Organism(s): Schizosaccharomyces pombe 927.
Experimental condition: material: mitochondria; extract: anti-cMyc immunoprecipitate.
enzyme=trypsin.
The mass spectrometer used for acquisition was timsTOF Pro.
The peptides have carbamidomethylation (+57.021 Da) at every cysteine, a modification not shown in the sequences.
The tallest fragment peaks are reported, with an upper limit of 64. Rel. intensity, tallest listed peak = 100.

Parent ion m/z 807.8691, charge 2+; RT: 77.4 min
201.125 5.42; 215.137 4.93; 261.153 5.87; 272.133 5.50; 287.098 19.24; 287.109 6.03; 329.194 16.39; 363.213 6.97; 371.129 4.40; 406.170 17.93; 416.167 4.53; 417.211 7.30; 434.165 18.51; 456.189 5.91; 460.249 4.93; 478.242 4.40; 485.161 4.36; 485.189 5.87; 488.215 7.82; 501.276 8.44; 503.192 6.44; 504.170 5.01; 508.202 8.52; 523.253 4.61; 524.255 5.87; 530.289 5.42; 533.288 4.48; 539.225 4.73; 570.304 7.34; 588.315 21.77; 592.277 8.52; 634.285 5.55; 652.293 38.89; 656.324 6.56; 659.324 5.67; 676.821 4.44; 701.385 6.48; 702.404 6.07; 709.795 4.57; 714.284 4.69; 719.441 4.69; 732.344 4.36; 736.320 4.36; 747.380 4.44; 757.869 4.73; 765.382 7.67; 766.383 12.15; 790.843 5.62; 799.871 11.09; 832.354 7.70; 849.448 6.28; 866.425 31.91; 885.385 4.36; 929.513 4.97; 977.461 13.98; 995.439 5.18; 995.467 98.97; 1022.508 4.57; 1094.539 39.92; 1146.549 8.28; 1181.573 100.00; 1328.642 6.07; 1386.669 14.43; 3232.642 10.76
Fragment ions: 261.15: y2 +NK, 523.25: y4 +DF, 652.29: y5 +E, 765.38: y6 +I, 866.43: y7 +T, 995.47: y8 +E, 1094.54: y9 +V, 1181.57: y10 +S, 1328.64: y11 +F, 287.10: b3 +NDG, 434.17: b4 +F, 634.29: y5-H2O, 747.38: y6-H2O, 977.46: y8-H2O, 503.19: b5-H2O, 504.17: b5-NH3, 832.35: b8-H2O, 406.17: a4, 215.14: internal TI
ID: NDGFSVETIEDFNK [0.99]
Chemical formula: C70H103N17O27; Calculated mass: 1613.7209 Da; Precursor mass error: +1.7 ppm; Intensity explained: 59%; Cleavages seen: 9 of 13